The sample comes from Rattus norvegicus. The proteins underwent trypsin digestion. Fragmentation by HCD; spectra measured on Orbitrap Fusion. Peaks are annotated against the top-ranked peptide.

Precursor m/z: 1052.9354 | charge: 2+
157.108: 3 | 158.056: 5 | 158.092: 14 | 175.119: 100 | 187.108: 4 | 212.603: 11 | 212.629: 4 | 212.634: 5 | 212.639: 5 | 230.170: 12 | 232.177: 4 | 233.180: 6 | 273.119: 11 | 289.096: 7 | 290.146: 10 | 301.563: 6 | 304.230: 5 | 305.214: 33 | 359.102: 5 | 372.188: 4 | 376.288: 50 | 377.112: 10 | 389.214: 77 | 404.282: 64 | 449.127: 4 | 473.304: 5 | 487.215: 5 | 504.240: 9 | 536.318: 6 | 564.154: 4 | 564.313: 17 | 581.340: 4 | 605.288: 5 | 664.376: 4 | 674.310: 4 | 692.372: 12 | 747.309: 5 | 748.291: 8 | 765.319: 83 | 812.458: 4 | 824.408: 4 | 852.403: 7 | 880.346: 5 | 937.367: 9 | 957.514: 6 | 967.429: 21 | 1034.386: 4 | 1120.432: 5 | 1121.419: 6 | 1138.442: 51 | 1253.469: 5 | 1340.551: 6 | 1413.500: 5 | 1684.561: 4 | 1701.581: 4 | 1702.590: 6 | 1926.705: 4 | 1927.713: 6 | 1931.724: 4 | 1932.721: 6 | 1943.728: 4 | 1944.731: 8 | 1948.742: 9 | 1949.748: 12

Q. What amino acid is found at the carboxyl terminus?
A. R, arginine.

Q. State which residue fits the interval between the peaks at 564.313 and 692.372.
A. Difference 128.059, in line with glutamine (Q) (residue mass 128.059).

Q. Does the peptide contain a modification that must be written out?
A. Yes, it bears a TMTpro tag on the N-terminus, carbamidomethylation on C2, carbamidomethylation on C4 and carbamidomethylation on C10.

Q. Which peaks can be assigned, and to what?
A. y1 +R (175.119), y2 +D (290.146), y3 +V (389.214), y4 +D (504.240), y5 +T (605.288), y6 +C(cam) (765.319), y7 +D (880.346), y8 +G (937.367), y10 +SN (1138.442), y11 +D (1253.469), y12 +C(cam) (1413.500), y14 +C(cam)Q (1701.581), b1 +(tmtpro)-V (404.282), b2 +C(cam) (564.313), b3 +Q (692.372), b4 +C(cam) (852.403), b5 +D (967.429), b9 (1340.551), y1-H2O (157.108), y1-NH3 (158.092), y2-NH3 (273.119), y3-NH3 (372.188), y4-NH3 (487.215), y6-H2O (747.309), y6-NH3 (748.291), y9-NH3 (1034.386), y10-H2O (1120.432), y10-NH3 (1121.419), y14-NH3 (1684.561), a1 (376.288), a2 (536.318), a3 (664.376), a4 (824.408), internal C(cam)Q (289.096), internal DC(cam)T-H2O (359.102), internal DC(cam)T (377.112), internal C(cam)QC(cam) (449.127), internal C(cam)QC(cam)D (564.154), cleaved tag (305.214), y14 isotope (1702.590)

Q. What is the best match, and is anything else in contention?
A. (tmtpro)-VC(cam)QC(cam)DSNGDC(cam)TDVDR, 0.99

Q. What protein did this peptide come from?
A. Cadherin-2 (Cdh2, Q9Z1Y3), residues 700 to 714.

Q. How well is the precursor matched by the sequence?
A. The error is -0.9 ppm, given a calculated m/z of 1052.9363.

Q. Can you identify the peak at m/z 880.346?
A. The peak at m/z 880.346 belongs to y7, i.e. the last 7 residues (DCTDVDR), charge 1+.